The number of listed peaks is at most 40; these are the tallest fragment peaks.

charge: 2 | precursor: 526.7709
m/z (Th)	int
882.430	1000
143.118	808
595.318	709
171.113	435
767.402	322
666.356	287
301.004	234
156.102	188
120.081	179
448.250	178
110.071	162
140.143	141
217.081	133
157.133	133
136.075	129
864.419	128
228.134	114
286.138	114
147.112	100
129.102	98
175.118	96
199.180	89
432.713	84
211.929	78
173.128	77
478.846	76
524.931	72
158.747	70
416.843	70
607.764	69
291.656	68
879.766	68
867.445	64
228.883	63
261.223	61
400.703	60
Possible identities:
1) AVDTAFSSVR	0.99
Precursor error: -2.4 ppm | Matched intensity: 66% | Cleavages seen: 6 of 9 | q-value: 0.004 | Residues whose order the peaks leave open: A1-V2, S7-V9
Assignments: 175.118 y1, 448.250 y4, 595.318 y5, 666.356 y6, 767.402 y7, 882.430 y8, 171.113 b2, 286.138 b3, 864.419 y8-18, 432.713 y8-18^2+, 143.118 a2, 217.081 int(DT), 120.081 immonium F

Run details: The biological source of the sample is Frankliniella sp. BIOUG14947-G11. Whole thrips ground in liquid nitrogen, urea lysis, TCA precipitation, trypsin digestion, anti-L-lactyllysine antibody immunoaffinity enrichment; nanoLC reversed-phase C18, 60 min gradient, Orbitrap data-dependent MS/MS (HCD). Recorded for this sample: material: whole insect; extract: anti-lactyllysine immunoaffinity enrichment. The digest was prepared with trypsin. Acquisition: HCD on Q Exactive HF.